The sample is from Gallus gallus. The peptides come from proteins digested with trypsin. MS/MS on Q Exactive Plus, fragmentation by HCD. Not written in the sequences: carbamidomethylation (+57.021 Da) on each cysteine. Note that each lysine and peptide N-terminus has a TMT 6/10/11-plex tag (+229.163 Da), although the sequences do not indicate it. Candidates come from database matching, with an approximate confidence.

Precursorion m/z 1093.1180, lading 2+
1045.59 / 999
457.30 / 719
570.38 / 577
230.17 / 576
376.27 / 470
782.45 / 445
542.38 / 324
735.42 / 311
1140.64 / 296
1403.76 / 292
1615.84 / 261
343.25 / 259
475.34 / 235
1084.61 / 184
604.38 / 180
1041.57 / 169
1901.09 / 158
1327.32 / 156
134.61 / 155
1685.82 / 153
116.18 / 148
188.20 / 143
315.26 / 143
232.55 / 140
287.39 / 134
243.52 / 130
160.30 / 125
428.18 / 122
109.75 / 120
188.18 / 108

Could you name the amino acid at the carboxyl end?
K = lysine.

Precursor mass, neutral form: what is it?
Computed: 2184.221 Da. Method: (m/z − 1.00728) × 2.

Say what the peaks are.
376.27,y1 +K
475.34,y2 +V
604.38,y3 +E
735.42,y4 +M
1045.59,y7 +PNV
1403.76,y11
1615.84,y13 +PD
343.25,b1 +L
457.30,b2 +N
570.38,b3 +L
782.45,b5 +PD
1041.57,b8 +ATS
1140.64,b9 +V
315.26,a1
542.38,a3
1084.61,prec-NH3²⁺
230.17,cleaved tag

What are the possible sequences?
LNLPDATSVPNVMEVK (prob. 99%)

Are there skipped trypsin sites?
There are none.

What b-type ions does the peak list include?
b1, b2, b3, b5, b8 and b9.

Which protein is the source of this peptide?
Alpha1 integrin (O42094), residues 84 to 99; it is shared, with other genes numbering 1.